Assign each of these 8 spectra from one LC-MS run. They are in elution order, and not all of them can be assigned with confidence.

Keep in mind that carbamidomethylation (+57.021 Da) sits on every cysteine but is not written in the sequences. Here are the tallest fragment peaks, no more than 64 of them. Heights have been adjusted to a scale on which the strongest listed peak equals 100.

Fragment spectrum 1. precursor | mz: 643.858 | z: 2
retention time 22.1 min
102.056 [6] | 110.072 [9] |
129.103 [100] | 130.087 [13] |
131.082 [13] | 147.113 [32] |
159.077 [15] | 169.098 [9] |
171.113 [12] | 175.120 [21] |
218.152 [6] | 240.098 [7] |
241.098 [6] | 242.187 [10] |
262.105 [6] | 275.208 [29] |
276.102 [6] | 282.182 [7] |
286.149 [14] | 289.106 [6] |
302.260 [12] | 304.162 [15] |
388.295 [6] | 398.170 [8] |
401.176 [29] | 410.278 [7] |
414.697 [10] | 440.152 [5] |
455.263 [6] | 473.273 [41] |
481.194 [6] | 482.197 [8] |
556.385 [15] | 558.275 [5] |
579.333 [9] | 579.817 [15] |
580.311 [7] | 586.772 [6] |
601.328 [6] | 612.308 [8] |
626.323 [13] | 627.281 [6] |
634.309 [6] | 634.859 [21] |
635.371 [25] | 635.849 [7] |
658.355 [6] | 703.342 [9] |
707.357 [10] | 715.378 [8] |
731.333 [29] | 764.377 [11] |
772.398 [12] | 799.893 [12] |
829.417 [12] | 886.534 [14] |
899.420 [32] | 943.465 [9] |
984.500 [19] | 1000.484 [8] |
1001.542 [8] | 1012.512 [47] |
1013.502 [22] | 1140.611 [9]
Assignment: unknown

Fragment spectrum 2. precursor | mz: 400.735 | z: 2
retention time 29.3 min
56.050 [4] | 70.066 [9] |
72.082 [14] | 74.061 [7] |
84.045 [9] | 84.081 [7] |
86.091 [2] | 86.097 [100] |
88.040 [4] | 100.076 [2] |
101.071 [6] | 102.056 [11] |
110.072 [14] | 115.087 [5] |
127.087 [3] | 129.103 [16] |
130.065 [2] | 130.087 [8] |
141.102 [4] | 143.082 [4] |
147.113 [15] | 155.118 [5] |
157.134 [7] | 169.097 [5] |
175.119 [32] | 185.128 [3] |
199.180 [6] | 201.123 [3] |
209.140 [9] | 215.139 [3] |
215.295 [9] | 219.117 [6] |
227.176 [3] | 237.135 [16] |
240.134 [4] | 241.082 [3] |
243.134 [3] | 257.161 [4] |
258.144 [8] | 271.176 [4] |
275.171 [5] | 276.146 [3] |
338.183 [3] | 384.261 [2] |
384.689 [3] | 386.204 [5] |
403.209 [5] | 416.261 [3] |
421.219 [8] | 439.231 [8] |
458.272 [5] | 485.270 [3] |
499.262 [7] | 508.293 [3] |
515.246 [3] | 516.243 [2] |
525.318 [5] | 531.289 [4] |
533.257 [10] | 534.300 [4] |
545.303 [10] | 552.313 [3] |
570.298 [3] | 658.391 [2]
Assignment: AALEQLR
Assignment confidence: 0.15
Other possibilities: AAELQLR (0.15)
Marked peaks under the best match: y1 +R at 175.119, y3 +QL at 416.261, y4 +E at 545.303, y5 +L at 658.391, b2 +AA at 143.082, y2-NH3 at 271.176, a2 at 115.087, imm(E-H2O) at 84.045, imm(L/I) at 86.097, imm(Q) at 101.071, imm(E) at 102.056

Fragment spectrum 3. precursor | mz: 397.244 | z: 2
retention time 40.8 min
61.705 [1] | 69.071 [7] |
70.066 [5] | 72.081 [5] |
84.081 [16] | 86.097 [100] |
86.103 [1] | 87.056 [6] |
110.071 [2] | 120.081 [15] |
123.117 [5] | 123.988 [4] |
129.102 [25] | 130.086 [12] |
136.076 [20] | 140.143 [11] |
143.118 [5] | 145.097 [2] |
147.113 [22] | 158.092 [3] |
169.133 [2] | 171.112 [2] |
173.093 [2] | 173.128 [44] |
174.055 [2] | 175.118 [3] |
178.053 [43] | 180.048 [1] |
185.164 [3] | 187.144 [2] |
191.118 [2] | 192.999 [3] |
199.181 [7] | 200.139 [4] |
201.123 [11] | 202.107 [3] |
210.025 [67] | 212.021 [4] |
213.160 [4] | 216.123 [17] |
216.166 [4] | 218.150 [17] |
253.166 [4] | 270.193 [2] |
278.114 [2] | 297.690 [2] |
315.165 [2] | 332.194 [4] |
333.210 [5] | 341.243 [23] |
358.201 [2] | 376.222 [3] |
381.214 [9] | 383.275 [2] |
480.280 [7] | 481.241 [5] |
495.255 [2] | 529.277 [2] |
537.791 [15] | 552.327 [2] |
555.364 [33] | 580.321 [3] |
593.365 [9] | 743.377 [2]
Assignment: SLIVYAK
Assignment confidence: 0.85
Marked peaks: y1 +K at 147.113, y2 +A at 218.150, y3 +Y at 381.214, y4 +V at 480.280, y5 +I at 593.365, b2 +SL at 201.123, y1-H2O at 129.102, y1-NH3 at 130.086, y2-H2O at 200.139, a2 at 173.128, int. IVY at 376.222, imm(V) at 72.081, imm(K-NH3) at 84.081, imm(L/I) at 86.097, imm(Y) at 136.076

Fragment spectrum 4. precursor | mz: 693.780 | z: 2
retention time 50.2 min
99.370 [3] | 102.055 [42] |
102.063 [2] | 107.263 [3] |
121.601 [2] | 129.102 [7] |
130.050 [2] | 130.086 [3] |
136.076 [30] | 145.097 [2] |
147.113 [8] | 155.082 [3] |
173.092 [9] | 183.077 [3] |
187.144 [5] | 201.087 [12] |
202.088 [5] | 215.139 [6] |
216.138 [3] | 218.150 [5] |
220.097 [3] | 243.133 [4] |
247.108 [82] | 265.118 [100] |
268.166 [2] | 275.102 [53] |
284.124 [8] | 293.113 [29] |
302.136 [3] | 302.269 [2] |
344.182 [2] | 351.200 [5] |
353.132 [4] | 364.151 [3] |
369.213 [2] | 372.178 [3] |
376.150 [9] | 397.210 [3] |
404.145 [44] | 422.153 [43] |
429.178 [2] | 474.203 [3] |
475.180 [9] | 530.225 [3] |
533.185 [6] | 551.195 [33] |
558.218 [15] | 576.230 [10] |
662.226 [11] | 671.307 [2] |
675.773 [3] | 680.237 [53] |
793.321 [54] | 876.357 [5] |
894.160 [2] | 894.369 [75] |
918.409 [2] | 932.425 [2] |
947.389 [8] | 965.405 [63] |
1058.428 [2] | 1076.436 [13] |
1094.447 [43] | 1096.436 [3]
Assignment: no reliable match

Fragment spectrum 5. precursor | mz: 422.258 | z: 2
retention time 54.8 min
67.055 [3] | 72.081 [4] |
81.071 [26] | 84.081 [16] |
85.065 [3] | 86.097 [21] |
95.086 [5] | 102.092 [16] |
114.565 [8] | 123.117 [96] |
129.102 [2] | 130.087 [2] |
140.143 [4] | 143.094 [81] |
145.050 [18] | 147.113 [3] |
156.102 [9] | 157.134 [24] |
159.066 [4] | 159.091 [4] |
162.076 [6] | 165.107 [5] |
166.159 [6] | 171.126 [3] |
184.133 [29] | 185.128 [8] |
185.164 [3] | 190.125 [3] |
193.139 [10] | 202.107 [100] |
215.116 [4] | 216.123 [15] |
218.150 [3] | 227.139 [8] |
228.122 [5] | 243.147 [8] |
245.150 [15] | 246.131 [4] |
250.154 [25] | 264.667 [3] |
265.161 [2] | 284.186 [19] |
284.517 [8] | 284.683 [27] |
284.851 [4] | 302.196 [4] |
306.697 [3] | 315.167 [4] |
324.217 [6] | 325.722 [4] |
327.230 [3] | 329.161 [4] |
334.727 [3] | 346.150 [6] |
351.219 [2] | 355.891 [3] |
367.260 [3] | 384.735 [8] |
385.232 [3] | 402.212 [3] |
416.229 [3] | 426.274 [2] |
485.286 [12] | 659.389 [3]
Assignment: no peptide assigned

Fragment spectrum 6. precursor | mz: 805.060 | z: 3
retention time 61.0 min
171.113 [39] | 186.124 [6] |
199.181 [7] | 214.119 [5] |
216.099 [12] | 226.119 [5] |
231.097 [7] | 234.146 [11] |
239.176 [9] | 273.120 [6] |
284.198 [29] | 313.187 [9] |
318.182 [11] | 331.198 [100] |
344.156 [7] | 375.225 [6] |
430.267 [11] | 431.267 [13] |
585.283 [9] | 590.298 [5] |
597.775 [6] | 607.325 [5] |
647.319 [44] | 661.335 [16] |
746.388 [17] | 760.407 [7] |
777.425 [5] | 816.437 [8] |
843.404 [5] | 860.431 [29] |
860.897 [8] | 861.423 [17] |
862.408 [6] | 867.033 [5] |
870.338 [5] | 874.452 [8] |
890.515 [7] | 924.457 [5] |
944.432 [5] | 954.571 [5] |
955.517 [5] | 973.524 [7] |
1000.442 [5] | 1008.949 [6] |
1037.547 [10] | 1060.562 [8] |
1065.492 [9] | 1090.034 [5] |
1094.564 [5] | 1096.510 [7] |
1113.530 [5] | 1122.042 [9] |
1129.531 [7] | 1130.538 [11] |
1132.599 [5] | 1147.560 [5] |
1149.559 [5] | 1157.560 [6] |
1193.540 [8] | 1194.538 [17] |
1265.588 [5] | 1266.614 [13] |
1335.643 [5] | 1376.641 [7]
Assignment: none found

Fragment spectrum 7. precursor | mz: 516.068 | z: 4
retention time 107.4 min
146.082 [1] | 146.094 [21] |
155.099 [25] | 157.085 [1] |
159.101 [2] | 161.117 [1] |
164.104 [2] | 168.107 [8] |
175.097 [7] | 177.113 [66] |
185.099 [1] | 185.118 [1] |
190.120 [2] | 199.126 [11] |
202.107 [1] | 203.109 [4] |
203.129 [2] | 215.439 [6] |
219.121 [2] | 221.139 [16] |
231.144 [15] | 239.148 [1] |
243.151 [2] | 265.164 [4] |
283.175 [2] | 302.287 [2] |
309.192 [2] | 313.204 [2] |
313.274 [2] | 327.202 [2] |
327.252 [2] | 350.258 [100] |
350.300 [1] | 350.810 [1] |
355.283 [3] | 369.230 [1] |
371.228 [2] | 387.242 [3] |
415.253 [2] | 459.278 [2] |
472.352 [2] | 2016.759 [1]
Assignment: none found

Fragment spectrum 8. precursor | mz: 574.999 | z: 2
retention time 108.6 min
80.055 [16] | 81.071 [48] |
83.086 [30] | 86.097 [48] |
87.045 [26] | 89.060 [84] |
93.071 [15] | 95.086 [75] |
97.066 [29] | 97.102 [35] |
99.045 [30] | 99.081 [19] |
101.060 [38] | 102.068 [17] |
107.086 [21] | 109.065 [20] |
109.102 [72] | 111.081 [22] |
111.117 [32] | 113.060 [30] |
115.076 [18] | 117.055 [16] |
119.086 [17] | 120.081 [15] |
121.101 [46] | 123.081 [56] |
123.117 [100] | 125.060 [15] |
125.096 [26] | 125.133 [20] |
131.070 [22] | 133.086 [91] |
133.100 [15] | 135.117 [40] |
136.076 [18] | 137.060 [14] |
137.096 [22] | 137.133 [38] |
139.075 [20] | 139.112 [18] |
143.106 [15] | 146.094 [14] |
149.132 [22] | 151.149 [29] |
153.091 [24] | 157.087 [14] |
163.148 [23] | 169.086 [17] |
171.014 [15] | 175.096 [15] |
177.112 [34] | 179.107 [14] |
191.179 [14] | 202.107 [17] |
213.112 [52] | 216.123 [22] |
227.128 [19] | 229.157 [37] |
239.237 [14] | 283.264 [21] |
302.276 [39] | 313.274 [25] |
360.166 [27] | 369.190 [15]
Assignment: not identified

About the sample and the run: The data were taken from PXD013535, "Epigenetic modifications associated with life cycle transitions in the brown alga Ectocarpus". The sample was taken from Ectocarpus siliculosus. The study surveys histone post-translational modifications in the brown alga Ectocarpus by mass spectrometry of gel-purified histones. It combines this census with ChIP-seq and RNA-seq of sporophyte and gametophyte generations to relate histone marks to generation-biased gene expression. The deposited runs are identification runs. Sample details: strain: Ec32; material: histones from isolated nuclei; extract: acid-extracted histones, SDS-PAGE gel band, protease digest. The sample was digested using trypsin. Fragmentation by HCD; spectra measured on Q Exactive HF-X.